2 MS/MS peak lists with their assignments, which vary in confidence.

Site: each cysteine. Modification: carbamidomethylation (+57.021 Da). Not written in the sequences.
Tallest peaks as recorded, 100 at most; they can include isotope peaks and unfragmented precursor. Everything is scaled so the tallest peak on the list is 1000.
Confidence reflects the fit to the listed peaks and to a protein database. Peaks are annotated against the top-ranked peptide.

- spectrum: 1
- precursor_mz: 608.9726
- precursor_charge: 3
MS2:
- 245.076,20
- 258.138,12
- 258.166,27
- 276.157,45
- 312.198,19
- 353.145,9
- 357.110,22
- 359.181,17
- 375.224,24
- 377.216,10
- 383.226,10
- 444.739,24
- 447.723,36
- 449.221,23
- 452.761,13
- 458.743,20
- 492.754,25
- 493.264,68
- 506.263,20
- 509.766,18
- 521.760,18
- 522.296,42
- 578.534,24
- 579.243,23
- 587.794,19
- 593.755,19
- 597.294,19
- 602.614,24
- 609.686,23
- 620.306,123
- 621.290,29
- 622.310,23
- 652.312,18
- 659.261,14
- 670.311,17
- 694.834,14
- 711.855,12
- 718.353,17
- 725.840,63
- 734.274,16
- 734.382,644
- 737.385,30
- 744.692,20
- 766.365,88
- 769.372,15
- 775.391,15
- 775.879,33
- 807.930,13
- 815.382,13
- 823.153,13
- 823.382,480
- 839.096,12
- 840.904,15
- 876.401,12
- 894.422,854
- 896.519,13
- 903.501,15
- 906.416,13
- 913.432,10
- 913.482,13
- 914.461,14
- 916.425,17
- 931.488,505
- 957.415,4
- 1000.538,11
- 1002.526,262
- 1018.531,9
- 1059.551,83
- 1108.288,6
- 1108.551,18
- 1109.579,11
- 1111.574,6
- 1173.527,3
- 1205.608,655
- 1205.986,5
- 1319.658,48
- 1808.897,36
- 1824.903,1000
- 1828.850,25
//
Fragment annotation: 276.16: y2, 375.22: y3, 522.30: y4, 766.37: y6, 823.38: y7, 894.42: y8, 447.72: y8^2+, 1108.55: y9, 1205.61: y10, 1319.66: y11, 377.22: b3, 506.26: b4, 620.31: b5, 359.18: b6^2+, 931.49: b7, 1002.53: b8, 1059.55: b9, 587.79: b10^2+, 652.31: b11^2+, 725.84: b12^2+, 775.39: b13^2+, 876.40: y8-18, 913.48: b7-18, 914.46: b7-17, 492.75: b8-18^2+, 493.26: b8-17^2+, 521.76: b9-17^2+, 903.50: a7, 1824.90: precursor, 245.08: int(DE)
Rank 1: KFTENPK[+86.0368]AGDEFVEK (0.90)
Error: +1.0 ppm
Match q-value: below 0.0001
Taxon: Mus musculus

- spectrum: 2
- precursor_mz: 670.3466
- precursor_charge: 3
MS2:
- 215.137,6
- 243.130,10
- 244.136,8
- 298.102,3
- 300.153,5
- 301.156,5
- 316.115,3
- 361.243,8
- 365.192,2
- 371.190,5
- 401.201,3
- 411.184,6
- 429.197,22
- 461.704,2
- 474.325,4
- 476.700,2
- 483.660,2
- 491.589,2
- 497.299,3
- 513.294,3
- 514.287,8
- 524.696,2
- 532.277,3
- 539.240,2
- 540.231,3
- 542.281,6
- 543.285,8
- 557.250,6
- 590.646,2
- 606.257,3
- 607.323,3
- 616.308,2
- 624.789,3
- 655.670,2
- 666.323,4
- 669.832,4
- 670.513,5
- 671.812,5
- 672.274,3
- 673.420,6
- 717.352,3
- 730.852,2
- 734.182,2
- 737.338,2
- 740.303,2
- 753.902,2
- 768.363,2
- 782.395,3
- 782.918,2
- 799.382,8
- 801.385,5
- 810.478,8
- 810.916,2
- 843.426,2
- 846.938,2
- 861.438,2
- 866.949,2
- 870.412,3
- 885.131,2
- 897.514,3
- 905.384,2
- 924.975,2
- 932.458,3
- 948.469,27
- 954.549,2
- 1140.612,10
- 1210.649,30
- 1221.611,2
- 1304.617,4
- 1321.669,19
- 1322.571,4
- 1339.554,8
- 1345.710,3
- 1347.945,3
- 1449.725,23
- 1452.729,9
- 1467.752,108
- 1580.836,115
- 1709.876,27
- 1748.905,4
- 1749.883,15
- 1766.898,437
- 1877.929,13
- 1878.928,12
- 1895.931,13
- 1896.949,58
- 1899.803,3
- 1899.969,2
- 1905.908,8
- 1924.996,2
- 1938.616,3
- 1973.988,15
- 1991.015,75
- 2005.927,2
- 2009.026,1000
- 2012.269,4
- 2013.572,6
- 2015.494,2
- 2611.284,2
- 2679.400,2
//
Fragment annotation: 361.24: y2, 474.33: y3, 673.42: y5, 810.48: y6, 897.51: y7, 513.29: y8^2+, 1210.65: y10, 1467.75: y12, 1580.84: y13, 1709.88: y14, 1766.90: y15, 1895.93: y16, 948.47: y16^2+, 243.13: b2, 300.15: b3, 429.20: b4, 542.28: b5, 799.38: b7, 870.41: b8, 1749.88: y15-17, 1877.93: y16-18, 411.18: b4-18, 215.14: a2, 401.20: a4, 514.29: a5, 2009.03: precursor, 298.10: int(EGE-18), 316.12: int(EGE), 371.19: int(ELQ), 1878.93: y16-18 isotope
Rank 1: LEGELQEANQSHQALK[+86.0368]K (0.40)

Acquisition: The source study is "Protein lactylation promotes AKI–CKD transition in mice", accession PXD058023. The sample was taken from Mus musculus. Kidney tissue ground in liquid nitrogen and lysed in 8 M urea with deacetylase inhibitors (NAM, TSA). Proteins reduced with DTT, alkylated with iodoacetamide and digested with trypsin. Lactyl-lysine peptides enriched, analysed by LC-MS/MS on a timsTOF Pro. The digest was prepared with trypsin. Spectra from timsTOF Pro. Charge deconvolution was applied to those fragments whose charge was readable.